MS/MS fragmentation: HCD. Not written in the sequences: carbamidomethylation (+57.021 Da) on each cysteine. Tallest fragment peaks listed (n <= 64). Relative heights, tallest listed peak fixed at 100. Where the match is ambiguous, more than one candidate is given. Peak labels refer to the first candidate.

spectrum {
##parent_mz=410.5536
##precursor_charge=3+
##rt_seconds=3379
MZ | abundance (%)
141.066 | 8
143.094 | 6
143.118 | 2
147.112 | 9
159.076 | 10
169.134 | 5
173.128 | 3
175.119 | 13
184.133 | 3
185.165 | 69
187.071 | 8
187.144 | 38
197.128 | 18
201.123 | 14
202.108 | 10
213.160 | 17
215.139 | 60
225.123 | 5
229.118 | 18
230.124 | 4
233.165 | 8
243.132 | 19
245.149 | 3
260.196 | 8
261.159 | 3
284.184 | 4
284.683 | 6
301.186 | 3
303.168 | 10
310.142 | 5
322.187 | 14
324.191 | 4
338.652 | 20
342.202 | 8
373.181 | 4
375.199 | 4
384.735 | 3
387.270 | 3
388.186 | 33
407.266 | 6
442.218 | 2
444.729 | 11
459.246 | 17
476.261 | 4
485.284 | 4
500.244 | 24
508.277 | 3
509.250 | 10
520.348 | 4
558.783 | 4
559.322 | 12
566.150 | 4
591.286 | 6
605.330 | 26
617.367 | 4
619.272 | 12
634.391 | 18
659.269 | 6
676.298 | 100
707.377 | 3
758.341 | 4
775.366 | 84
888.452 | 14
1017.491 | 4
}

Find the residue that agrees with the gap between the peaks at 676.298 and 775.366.
The match is valine (V): gap 99.068, residue mass 99.068.

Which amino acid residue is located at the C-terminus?
The residue is arginine (R).

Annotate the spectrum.
676.298,y(5)
775.366,y(6)
185.165,a(2)
215.139,int EI-CO
388.186,y(6)^2+
500.244,y(8)-H2O^2+
338.652,y(5)^2+
243.132,int EI
229.118,int VE
213.160,b(2)
459.246,y(3)
888.452,y(7)
201.123,int VE-CO
322.187,y(2)
175.119,y(1)
619.272,y(4)
444.729,y(7)^2+
509.250,y(8)^2+
342.202,b(3)
659.269,y(5)-NH3
310.142,y(4)^2+
225.123,int EI-H2O
558.783,y(9)^2+
758.341,y(6)-NH3
324.191,b(3)-H2O
230.124,y(3)^2+
1017.491,y(8)
442.218,y(3)-NH3

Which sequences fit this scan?
LVEIVGCHFR
Probability correct: 99%
Competing matches: n/a

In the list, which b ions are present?
b2 and b3.

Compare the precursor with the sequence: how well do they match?
The error is +0.2 ppm relative to the theoretical m/z of 410.5535.

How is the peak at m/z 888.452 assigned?
The peak at m/z 888.452 comes from y(7), that is, the last 7 residues (IVGCHFR), charge 1+.

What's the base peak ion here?
Identity of m/z 676.298: y(5) - the last 5 residues (GCHFR), charge 1+.